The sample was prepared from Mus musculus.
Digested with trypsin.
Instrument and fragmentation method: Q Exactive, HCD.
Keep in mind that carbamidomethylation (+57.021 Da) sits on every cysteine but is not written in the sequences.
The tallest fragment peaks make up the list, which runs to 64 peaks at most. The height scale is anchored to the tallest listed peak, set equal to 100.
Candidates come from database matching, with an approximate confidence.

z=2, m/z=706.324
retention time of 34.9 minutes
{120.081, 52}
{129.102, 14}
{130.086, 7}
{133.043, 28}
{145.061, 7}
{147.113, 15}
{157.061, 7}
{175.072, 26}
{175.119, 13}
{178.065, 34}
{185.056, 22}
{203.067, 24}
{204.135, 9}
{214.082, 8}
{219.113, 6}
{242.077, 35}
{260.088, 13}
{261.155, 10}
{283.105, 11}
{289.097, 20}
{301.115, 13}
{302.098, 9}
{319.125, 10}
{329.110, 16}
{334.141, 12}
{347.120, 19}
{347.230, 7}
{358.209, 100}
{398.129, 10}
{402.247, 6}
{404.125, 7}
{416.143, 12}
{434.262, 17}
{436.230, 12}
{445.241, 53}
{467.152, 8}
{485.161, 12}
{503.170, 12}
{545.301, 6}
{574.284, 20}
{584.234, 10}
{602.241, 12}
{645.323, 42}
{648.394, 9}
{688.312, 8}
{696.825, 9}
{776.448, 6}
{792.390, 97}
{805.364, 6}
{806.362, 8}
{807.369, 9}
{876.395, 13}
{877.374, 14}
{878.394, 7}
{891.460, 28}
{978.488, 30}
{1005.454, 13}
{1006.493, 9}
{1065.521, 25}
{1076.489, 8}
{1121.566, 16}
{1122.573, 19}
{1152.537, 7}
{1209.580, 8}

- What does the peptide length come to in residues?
  Number of residues: 15.

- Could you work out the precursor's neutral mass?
  1410.633 Da, calculated as (m/z − 1.00728) × 2.

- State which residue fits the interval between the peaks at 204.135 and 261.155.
  The match is glycine (G): gap 57.020, residue mass 57.021.

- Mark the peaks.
  147.113 is y(1); 204.135 is y(2); 261.155 is y(3); 358.209 is y(4); 445.241 is y(5); 574.284 is y(6); 645.323 is y(7); 792.390 is y(8); 891.460 is y(9); 978.488 is y(10); 1065.521 is y(11); 1209.580 is y(13); 203.067 is b(2); 260.088 is b(3); 347.120 is b(4); 129.102 is y(1)-H2O; 130.086 is y(1)-NH3; 185.056 is b(2)-H2O; 242.077 is b(3)-H2O; 329.110 is b(4)-H2O; 416.143 is b(5)-H2O; 503.170 is b(6)-H2O; 602.241 is b(7)-H2O; 175.072 is a(2); 319.125 is a(4); 145.061 is int SG; 219.113 is int FA; 120.081 is F immonium

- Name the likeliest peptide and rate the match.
  DSGSSSVFAESPGGK
ID confidence: firm

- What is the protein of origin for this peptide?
  SRC kinase signaling inhibitor 1 (Srcin1, Q9QWI6), residues 578 to 592.

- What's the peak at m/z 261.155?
  It is y(3) at m/z 261.155: the last 3 residues (GGK), charge 1+.